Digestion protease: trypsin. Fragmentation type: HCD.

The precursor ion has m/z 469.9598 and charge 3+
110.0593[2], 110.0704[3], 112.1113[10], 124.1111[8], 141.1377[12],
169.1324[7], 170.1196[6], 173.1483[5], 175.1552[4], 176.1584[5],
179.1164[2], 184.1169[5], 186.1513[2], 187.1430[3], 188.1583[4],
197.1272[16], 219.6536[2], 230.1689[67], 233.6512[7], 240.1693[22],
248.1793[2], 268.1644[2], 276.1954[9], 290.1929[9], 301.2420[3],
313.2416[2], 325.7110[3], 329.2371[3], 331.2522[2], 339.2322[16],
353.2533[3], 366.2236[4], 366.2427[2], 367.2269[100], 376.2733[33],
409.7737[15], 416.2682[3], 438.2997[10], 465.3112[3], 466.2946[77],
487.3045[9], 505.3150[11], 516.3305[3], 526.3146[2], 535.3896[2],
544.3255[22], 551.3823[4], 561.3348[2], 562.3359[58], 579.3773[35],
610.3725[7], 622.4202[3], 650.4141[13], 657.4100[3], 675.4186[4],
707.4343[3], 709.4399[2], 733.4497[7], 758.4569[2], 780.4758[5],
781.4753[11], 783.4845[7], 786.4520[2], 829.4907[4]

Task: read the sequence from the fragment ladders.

The precursor appears at m/z 469.9598 with charge 3+; its neutral mass is 1406.858 Da.

y ions read from the C-terminal end; the starting point is water plus a proton (19.018):
y1 376.2733: +357.2555 = K(+229.16)
y2 505.3150: +129.0417 = E
y3 562.3359: +57.0209 = G
y4 675.4186: +113.0827 = L/I
y5 758.4569: +83.0383 = T(-18.01)
y6 829.4907: +71.0338 = A
Going from the last y ion to the whole peptide (MH+): 578.37 = residues left unassigned

b ladder, read from the N-terminal end, beginning with a proton (1.007):
b1 367.2269: +366.2196 = H with the terminal +229.16
b2 466.2946: +99.0677 = V
b3 579.3773: +113.0827 = L/I
b4 650.4141: +71.0368 = A
b5 733.4497: +83.0356 = T(-18.01)

So the match is (tmt)-HVLAT(-h2o)LGEK(tmt), and its mass works out to 1406.865 Da. The mass differences alone cannot distinguish L from I.

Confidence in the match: 85%
Peaks accounted for:
* 110.0704 = imm(H)
* 169.1324 = int. T(-h2o)L-CO
* 179.1164 = int. T(-h2o)L-H2O
* 184.1169 = b_1++
* 197.1272 = int. T(-h2o)L
* 230.1689 = cleaved tag
* 233.6512 = b_2++
* 268.1644 = int. LAT(-h2o)
* 290.1929 = b_3++
* 325.7110 = b_4++
* 339.2322 = a_1
* 367.2269 = b_1
* 376.2733 = y_1
* 438.2997 = a_2
* 466.2946 = b_2
* 487.3045 = y_2-H2O
* 505.3150 = y_2
* 544.3255 = y_3-H2O
* 551.3823 = a_3
* 562.3359 = y_3
* 579.3773 = b_3
* 622.4202 = a_4
* 650.4141 = b_4
* 657.4100 = y_4-H2O
* 675.4186 = y_4
* 733.4497 = b_5
* 758.4569 = y_5
* 829.4907 = y_6